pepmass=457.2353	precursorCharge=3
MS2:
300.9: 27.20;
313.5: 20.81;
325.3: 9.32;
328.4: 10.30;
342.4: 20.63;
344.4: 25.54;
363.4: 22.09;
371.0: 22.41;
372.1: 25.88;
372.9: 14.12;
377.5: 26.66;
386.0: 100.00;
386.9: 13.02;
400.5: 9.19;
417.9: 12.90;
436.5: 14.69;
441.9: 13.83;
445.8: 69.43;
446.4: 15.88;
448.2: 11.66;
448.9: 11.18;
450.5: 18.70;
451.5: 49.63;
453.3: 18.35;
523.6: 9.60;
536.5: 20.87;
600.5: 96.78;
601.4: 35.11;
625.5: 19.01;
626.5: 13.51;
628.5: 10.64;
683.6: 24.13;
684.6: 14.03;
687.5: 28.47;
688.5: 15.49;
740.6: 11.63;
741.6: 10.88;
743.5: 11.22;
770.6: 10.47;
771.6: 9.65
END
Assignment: KPVPNFSFYDR
Match confidence: very strong
Precursor mass error: +1.0 ppm; Explained intensity: 56%; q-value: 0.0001; Precursor neutral mass: 1368.684 Da; Order not shown by the fragments: K1-V3, P4-N5, Y9-R11
Annotation:
300.9,y4^2+
325.3,b3
342.4,b6^2+
344.4,y5^2+
386.0,b7^2+
417.9,y6^2+
451.5,prec-H2O^3+
453.3,y3
523.6,y8^2+
536.5,b5
600.5,y4
601.4,y4 M+1
683.6,b6
684.6,b6 M+1
687.5,y5
688.5,y5 M+1
770.6,b7

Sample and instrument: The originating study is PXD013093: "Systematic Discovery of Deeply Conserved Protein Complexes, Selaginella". The biological material was derived from Selaginella moellendorffii. Sample details: run type: fraction series; material: green tissue; extract: native protein extract, size exclusion chromatography; fraction: SEC fraction 20. The sample was digested using trypsin. Mass spectrometer: Orbitrap Fusion Lumos. Low-resolution MS/MS; allow 0.5 m/z on fragment masses.